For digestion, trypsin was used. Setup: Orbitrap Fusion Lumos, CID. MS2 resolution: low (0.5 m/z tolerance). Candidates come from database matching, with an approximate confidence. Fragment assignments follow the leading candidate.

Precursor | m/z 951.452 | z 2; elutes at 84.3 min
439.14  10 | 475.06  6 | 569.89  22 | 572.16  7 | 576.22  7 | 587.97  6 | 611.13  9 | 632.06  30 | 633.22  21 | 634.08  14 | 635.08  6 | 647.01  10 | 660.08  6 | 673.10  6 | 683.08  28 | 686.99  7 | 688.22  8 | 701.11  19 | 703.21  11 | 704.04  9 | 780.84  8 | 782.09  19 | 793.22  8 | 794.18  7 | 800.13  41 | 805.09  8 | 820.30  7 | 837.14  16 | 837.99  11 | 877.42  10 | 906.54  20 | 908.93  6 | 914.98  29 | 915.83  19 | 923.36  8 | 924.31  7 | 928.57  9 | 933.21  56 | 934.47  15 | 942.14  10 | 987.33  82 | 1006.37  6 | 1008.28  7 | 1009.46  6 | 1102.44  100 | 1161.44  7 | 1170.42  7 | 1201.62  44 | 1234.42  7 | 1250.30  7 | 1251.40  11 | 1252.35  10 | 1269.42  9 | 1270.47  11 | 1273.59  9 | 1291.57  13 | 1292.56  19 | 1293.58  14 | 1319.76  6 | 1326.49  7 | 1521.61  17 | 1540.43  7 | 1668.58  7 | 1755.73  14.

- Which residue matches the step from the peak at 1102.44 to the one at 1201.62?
  The residue matching the gap of 99.18 is valine (V), residue mass 99.07.

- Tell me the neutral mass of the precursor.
  The m/z less the proton mass (1.00728), all multiplied by 2, is 1900.889 Da.

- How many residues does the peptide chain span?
  A total of 16 residues.

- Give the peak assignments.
  m/z 475.06: y4
m/z 576.22: y5 +T
m/z 647.01: y6 +A
m/z 987.33: y9 +PEN
m/z 1102.44: y10 +D
m/z 1201.62: y11 +V
m/z 837.14: y14 2+ +C(+125.05)ML
m/z 587.97: b4
m/z 701.11: b5 +L
m/z 800.13: b6 +V
m/z 1326.49: b11
m/z 1540.43: b13 +TI
m/z 1668.58: b14 +Q
m/z 1755.73: b15 +S
m/z 439.14: b3-H2O
m/z 569.89: b4-H2O
m/z 683.08: b5-H2O
m/z 782.09: b6-H2O
m/z 673.10: a5
m/z 942.14: prec-H2O 2+

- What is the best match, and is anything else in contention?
  1. EVC(+125.05)MLVDPENATIQSK (99%)

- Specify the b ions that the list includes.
  b4, b5, b6, b11, b13, b14 and b15.

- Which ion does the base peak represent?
  The peak at m/z 1102.44 is y10: the last 10 residues (DPENATIQSK), charge 1+.